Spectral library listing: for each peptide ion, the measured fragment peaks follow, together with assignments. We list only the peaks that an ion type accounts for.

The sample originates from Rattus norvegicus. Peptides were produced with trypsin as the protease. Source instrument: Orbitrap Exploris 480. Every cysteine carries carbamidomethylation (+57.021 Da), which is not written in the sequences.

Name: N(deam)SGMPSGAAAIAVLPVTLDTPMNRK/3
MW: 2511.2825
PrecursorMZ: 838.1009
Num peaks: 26
129.102 21 y1-H2O
147.113 9 y1
185.056 7 b2-H2O
242.113 6 int. PSG
260.088 42 b3
284.196 6 int. IAV
298.176 4 int. PVT
313.151 10 int. PSGA
355.234 4 int. AIAV
363.134 5 a4
384.188 12 int. PSGAA
391.128 6 b4
455.225 23 int. PSGAAA
645.351 10 y5
746.397 27 y6
845.342 5 b10
861.424 9 y7
974.511 7 y8
1029.464 6 b12
1075.556 14 y9
1271.679 100 y11
1384.763 27 y12
1483.832 10 y13
1554.869 22 y14
1667.950 6 y15
2122.179 8 y21
Est. probability: 90%

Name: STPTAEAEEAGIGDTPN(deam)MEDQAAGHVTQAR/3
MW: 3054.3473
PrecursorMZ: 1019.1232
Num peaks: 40
143.082 9 int. AA
171.113 25 int. GI
175.119 25 y1
189.087 10 b2
199.108 35 int. TP
201.087 16 int. AE
213.087 14 int. PN(deam)
246.155 18 y2
270.144 19 int. PTA
274.103 9 int. GDT
330.130 13 int. EAE
371.193 11 int. TPTA
374.214 13 y3
399.187 55 int. PTAE
440.215 16 b5-H2O
470.224 22 int. PTAEA
473.169 9 int. PN(deam)ME
475.262 57 y4
574.330 31 y5
588.197 15 int. PN(deam)MED
599.266 29 int. PTAEAE
711.390 22 y6
768.411 58 y7
839.446 47 y8
910.490 36 y9
1038.543 29 y10
1153.572 29 y11
1282.612 22 y12
1413.655 10 y13
1528.687 9 y14
1625.734 100 y15
1726.783 47 y16
1841.799 12 y17
1898.830 44 y18
2011.921 16 y19
2068.929 30 y20
2139.974 26 y21
2269.016 11 y22
2469.096 12 y24
2598.125 10 y25
Est. probability: 98%

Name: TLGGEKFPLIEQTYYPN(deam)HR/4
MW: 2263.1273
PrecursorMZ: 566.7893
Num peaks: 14
120.081 20 immonium F
136.076 100 immonium Y
175.119 23 y1
187.144 84 a2
215.139 19 b2
228.134 7 int. LGG
312.177 76 y2
427.205 10 y3
524.257 47 y4
687.321 8 y5
733.391 8 b7
850.391 8 y6
943.524 10 b9
1056.609 8 b10
Est. probability: 99%